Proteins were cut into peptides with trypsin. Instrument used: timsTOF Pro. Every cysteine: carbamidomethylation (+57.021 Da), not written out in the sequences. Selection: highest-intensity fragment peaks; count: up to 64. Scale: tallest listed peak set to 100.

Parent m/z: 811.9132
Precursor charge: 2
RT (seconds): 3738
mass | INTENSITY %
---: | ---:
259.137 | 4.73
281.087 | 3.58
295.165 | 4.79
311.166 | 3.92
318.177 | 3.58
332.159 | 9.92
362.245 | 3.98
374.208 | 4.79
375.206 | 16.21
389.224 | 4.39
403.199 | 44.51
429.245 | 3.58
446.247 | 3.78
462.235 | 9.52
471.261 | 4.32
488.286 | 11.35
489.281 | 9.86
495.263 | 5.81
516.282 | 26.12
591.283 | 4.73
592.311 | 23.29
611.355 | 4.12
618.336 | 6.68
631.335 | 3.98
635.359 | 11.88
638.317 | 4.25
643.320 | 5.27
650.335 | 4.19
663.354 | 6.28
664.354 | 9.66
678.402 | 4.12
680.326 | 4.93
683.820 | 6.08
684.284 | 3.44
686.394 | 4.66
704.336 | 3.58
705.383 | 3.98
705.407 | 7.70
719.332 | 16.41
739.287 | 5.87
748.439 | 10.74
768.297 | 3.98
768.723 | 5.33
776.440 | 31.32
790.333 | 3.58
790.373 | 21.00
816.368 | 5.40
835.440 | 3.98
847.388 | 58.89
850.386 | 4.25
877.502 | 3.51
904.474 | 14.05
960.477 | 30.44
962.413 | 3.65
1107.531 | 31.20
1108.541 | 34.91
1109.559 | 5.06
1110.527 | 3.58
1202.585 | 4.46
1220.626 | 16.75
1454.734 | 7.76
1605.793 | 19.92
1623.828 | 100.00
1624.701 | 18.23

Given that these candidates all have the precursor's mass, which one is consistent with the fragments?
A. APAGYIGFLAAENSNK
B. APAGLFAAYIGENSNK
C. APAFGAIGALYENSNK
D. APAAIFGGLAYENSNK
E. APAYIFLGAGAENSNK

E = APAYIFLGAGAENSNK.

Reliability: 0.99
Marked peaks: 332.159 [int(PAY)], 375.206 [a4], 403.199 [b4], 462.235 [y4], 488.286 [a5], 495.263 [int(AYIF)], 516.282 [b5], 591.283 [y5], 592.311 [int(PAYIF)], 635.359 [a6], 663.354 [b6], 719.332 [y7], 748.439 [a7], 776.440 [b7], 790.373 [y8], 847.388 [y9], 960.477 [y10], 1107.531 [y11], 1108.541 [y11 isotope], 1220.626 [y12], 1454.734 [y14]